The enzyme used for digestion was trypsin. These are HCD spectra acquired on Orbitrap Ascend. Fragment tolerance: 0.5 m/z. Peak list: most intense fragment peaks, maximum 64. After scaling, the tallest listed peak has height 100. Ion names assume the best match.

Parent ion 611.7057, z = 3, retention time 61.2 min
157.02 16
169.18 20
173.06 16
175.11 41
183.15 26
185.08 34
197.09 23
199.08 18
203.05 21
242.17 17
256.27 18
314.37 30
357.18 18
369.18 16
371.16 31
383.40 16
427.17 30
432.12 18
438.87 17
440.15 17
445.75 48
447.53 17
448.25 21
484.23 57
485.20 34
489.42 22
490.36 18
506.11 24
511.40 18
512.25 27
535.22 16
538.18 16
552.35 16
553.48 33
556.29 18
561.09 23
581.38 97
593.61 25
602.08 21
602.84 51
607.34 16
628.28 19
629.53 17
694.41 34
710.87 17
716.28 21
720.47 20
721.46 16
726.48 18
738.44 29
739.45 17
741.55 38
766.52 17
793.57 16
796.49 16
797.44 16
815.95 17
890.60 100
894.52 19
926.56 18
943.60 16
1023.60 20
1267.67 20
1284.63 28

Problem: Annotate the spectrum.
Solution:
m/z 369.18: y3
m/z 484.23: y4
m/z 581.38: y5
m/z 694.41: y6
m/z 793.57: y7
m/z 890.60: y8
m/z 445.75: y8^2+
m/z 1284.63: y12
m/z 710.87: y13^2+
m/z 815.95: y15^2+
m/z 203.05: b2
m/z 943.60: b9
m/z 926.56: b9-NH3
m/z 1023.60: b10-NH3
m/z 175.11: a2
m/z 185.08: b2-H2O or y3^2+

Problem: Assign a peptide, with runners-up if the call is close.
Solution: TTPLK(+8)PSPLPVIPDTIK(+8)
Match confidence: secure
Other candidates: none in contention

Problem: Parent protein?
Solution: E3 ubiquitin-protein ligase HUWE1 (HUWE1, Q7Z6Z7), residues 1927 to 1943.

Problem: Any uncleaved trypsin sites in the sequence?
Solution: Missed sites: 0.

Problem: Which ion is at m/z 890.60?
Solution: m/z 890.60: y8, the last 8 residues (PVIPDTIK), charge 1+.